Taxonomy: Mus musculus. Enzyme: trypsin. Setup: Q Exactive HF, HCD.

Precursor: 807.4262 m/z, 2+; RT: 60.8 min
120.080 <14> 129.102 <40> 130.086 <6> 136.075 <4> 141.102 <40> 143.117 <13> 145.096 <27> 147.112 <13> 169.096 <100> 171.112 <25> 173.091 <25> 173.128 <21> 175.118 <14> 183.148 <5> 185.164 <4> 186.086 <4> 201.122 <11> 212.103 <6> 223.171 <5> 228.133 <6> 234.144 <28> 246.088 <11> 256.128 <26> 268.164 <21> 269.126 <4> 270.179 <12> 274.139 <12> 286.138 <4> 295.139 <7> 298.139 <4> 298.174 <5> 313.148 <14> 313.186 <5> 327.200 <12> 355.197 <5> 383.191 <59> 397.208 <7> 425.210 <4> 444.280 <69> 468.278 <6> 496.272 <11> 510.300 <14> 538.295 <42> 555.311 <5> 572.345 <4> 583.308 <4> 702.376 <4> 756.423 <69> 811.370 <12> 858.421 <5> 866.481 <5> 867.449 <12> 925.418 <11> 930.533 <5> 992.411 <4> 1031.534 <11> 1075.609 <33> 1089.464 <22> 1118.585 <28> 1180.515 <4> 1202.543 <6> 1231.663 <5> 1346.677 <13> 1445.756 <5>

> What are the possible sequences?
{"PAVDLSFQPSQPLSK": "99%"}

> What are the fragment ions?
{"imm F": 120.080, "y1-H2O+": 129.102, "y1-NH3+": 130.086, "a2+": 141.102, "int(AV-CO)": 143.117, "y1+": 147.112, "b2+": 169.096, "int(AV)": 171.112, "int(LS-CO)": 173.128, "int(LS)": 201.122, "y2+": 234.144, "b3+": 268.164, "int(AVD)": 286.138, "int(QPS-H2O)": 295.139, "int(PLS)": 298.174, "int(QPS)": 313.148, "a4+": 355.197, "b4+": 383.191, "y4+": 444.280, "a5+": 468.278, "b5+": 496.272, "y5-NH3+": 555.311, "b6+": 583.308, "y7+": 756.423, "y8-NH3+": 867.449, "y10+": 1118.585, "y11+": 1231.663, "y13+": 1445.756}

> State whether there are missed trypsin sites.
Missed sites: 0.

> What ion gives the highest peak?
The ion at m/z 169.096 is b2+, corresponding to the first 2 residues (PA), charge 1+.